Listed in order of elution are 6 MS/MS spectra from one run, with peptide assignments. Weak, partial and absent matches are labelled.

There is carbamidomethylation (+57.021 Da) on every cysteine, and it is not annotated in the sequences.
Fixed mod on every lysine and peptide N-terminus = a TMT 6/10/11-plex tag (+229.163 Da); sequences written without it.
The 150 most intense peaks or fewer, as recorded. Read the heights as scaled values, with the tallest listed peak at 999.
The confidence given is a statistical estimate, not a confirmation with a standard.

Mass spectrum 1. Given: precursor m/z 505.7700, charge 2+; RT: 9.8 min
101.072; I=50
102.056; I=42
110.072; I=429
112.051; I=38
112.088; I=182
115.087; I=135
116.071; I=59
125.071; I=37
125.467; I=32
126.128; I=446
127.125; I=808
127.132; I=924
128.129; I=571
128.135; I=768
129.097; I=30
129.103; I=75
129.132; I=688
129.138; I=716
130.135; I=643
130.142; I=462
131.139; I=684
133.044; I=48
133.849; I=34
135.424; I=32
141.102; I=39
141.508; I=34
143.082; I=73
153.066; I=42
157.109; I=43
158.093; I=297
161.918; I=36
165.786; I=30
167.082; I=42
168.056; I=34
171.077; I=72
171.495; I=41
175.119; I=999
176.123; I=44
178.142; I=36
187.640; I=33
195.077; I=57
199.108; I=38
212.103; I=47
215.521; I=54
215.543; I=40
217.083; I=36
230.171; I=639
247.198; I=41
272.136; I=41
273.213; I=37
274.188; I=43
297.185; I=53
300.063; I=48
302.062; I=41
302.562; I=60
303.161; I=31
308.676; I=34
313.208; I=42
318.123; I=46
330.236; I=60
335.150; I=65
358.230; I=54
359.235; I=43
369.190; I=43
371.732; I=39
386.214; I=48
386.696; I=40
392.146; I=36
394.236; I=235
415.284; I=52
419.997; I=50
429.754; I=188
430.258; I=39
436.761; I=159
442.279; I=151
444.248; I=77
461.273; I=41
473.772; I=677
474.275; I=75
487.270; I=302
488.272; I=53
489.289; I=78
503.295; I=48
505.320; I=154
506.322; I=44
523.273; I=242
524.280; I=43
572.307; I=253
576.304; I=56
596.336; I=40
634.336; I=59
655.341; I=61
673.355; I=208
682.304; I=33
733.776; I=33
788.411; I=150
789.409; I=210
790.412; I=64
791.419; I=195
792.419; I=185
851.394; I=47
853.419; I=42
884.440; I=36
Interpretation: unassigned
Measured neutral mass: 1009.525 Da

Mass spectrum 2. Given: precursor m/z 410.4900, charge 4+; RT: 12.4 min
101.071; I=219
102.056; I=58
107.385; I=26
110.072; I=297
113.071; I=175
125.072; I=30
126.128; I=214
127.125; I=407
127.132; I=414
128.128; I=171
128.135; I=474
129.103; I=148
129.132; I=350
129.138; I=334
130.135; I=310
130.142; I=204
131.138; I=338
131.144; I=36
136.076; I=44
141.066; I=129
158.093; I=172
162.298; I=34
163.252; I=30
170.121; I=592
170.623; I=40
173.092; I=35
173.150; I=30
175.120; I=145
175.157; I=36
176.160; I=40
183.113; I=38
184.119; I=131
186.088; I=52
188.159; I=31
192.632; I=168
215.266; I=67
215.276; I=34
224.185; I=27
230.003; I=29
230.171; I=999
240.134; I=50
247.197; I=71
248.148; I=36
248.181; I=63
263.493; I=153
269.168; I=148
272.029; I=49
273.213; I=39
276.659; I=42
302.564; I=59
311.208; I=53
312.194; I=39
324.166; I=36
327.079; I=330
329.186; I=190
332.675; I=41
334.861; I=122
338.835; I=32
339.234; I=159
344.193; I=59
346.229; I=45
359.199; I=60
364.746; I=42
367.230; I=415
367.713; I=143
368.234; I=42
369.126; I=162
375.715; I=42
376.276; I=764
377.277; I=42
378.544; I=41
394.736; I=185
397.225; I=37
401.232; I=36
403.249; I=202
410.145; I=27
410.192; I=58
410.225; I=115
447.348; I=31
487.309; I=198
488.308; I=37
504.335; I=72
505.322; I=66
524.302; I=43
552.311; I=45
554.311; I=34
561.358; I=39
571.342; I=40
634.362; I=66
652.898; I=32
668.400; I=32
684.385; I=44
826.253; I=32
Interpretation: no reliable match
Measured neutral mass: 1637.931 Da

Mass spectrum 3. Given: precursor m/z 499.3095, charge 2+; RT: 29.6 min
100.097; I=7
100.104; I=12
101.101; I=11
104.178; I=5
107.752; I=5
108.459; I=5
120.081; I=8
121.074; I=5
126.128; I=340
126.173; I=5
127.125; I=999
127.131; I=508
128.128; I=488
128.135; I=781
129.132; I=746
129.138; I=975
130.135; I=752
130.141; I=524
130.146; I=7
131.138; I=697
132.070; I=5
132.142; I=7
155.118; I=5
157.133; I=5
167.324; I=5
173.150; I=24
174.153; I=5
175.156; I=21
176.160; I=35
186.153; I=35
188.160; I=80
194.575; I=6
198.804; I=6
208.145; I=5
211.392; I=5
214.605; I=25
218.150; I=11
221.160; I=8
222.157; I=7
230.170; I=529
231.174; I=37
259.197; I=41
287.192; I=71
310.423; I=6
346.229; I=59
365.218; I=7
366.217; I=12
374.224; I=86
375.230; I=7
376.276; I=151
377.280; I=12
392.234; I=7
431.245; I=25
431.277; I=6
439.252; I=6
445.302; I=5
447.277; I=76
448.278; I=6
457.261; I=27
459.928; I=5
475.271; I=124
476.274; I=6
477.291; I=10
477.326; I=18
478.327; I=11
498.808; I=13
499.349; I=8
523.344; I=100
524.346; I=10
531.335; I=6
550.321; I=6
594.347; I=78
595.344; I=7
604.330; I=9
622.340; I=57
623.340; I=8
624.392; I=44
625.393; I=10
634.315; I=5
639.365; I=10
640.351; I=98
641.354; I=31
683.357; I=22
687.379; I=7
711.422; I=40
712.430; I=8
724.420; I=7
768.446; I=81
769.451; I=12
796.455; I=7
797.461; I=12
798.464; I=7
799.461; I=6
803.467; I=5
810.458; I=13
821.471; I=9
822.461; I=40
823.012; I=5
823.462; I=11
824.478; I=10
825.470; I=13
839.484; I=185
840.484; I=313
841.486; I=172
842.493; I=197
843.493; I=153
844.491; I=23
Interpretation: unidentified
Measured neutral mass: 996.604 Da

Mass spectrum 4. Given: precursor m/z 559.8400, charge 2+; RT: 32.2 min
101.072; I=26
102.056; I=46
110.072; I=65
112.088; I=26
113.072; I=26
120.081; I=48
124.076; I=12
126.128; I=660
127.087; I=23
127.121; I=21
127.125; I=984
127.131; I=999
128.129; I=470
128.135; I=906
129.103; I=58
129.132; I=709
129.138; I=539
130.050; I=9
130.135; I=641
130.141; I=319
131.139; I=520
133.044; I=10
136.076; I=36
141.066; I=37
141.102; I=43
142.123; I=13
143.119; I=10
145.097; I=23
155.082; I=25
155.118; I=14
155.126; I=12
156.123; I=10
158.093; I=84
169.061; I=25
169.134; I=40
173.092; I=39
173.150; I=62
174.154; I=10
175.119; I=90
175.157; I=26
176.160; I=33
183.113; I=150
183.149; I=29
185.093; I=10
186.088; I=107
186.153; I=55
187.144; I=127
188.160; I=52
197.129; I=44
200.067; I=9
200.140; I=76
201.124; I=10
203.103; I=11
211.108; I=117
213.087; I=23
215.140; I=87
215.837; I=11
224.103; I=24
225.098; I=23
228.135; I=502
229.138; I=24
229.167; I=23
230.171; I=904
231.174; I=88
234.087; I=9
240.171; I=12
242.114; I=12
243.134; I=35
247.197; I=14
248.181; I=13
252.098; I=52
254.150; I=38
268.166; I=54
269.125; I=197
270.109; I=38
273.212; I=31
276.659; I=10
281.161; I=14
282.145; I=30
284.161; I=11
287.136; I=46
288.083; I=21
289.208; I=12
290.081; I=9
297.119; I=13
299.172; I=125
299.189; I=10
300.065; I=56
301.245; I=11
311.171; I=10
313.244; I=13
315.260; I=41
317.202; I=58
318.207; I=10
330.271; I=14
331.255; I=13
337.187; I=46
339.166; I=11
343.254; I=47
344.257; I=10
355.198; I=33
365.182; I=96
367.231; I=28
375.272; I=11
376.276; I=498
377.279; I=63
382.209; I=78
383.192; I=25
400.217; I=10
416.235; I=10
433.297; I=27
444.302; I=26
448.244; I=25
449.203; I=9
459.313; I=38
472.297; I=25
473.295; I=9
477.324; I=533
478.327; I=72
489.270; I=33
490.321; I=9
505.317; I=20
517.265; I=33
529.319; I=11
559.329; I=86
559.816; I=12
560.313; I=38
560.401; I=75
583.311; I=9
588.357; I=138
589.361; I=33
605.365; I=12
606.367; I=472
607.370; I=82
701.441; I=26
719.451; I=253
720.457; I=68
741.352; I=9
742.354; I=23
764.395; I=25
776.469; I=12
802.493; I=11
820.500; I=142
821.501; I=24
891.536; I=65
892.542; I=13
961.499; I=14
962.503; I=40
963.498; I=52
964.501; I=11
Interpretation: no reliable match
Measured neutral mass: 1117.665 Da

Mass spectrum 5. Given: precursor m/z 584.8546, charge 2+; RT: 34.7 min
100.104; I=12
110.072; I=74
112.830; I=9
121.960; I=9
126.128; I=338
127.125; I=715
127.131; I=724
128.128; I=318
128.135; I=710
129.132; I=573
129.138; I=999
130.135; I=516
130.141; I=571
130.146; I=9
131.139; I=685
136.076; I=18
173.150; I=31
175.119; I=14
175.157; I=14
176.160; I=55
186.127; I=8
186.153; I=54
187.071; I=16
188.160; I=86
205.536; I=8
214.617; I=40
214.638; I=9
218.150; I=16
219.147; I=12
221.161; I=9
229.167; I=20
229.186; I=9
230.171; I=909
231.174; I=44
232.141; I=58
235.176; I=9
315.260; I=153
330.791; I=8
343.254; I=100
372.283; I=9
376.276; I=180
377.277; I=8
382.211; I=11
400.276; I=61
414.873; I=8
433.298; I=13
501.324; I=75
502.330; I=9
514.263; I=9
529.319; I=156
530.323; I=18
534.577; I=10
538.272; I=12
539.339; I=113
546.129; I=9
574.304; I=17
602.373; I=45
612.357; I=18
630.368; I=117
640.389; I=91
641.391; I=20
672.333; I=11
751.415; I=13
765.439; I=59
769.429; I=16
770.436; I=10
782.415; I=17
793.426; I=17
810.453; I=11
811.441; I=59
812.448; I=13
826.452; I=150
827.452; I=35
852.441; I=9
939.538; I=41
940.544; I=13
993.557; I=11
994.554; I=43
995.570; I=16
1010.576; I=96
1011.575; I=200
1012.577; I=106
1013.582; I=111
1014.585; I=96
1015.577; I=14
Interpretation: no reliable match
Measured neutral mass: 1167.695 Da

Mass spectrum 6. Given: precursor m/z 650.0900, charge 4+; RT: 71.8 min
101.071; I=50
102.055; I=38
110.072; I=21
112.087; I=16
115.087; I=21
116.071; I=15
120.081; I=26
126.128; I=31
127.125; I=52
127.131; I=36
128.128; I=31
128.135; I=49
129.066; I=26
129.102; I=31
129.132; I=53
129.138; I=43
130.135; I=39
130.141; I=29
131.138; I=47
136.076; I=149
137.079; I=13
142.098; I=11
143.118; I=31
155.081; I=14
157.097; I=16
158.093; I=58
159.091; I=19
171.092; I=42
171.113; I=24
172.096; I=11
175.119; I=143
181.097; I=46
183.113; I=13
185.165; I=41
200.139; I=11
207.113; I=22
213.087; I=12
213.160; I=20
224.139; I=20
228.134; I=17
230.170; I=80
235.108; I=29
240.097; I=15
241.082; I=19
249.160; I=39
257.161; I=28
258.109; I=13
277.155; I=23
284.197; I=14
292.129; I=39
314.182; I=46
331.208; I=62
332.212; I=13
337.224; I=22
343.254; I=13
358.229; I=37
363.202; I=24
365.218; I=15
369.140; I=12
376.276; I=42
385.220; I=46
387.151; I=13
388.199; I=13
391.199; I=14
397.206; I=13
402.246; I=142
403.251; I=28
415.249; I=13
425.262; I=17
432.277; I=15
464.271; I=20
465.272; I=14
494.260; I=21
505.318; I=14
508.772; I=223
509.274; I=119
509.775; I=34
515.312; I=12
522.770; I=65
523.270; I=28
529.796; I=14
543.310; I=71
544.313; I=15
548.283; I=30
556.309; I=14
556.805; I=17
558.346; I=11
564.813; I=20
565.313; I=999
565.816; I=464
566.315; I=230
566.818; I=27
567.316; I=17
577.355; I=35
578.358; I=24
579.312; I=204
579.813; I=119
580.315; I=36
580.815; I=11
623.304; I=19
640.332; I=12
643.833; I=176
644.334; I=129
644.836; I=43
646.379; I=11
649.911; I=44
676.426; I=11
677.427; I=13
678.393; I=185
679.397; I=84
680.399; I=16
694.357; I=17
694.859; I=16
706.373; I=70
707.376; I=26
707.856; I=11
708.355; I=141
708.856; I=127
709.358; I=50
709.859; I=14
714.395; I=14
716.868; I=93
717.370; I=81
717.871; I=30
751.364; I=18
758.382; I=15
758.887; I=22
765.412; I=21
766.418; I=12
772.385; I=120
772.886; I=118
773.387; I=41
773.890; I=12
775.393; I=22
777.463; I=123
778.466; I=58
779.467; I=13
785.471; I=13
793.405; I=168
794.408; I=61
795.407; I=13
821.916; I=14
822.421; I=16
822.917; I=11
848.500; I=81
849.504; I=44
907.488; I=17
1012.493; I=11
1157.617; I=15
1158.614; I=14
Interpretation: not identified
Measured neutral mass: 2596.331 Da

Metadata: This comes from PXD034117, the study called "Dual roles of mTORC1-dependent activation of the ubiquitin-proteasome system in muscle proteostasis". Derived from Mus musculus. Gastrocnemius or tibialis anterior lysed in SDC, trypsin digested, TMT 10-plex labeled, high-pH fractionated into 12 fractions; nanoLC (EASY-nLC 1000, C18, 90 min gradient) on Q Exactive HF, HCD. Sample details: material: skeletal muscle. The peptides come from proteins digested with trypsin. Run on Q Exactive HF.